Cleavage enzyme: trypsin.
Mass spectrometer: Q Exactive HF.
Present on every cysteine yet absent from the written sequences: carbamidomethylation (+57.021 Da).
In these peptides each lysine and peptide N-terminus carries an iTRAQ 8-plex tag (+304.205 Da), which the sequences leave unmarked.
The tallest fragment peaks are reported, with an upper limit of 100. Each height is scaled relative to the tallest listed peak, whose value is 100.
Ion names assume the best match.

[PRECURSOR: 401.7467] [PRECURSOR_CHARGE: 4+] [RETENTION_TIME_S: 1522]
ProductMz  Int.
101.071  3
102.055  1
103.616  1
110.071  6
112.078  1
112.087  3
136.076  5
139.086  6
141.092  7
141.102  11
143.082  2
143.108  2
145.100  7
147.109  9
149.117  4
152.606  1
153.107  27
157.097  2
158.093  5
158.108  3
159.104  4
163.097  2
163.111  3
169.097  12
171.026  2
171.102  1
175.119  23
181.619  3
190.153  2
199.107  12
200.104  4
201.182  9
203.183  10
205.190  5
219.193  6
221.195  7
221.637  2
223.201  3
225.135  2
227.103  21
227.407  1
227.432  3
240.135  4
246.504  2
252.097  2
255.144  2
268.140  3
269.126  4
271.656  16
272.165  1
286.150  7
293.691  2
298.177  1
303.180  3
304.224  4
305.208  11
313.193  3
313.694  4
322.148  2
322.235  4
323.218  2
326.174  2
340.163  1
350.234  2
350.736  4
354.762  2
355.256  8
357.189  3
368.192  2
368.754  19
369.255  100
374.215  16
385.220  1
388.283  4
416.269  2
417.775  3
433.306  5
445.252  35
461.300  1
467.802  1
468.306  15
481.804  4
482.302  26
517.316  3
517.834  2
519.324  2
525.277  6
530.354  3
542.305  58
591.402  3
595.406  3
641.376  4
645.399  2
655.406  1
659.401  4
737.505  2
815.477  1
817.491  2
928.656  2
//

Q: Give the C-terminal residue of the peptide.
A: Residue: arginine (R).

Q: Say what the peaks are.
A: 369.255 (b1++); 542.305 (y5); 445.252 (y4); 482.302 (b3++); 175.119 (y1); 227.103 (int PE); 374.215 (y3); 271.656 (y5++); 199.107 (int PE-CO); 169.097 (int PA); 141.102 (int PA-CO); 286.150 (y2-NH3); 525.277 (y5-NH3); 158.093 (y1-NH3); 240.135 (int PAA); 200.104 (int AQ); 641.376 (y6); 303.180 (y2); 101.071 (Q immonium); 112.087 (R-NH3 immonium); 357.189 (y3-NH3); 326.174 (int PEV); 737.505 (b1); 368.192 (int PAAQ); 143.082 (int AA); 102.055 (E immonium)

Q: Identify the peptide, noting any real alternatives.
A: KPEVPAAQR
Probability: 99%

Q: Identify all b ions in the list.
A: b1 and b3.

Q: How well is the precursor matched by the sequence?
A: Calculation gives m/z 401.7490, hence an error of -5.6 ppm.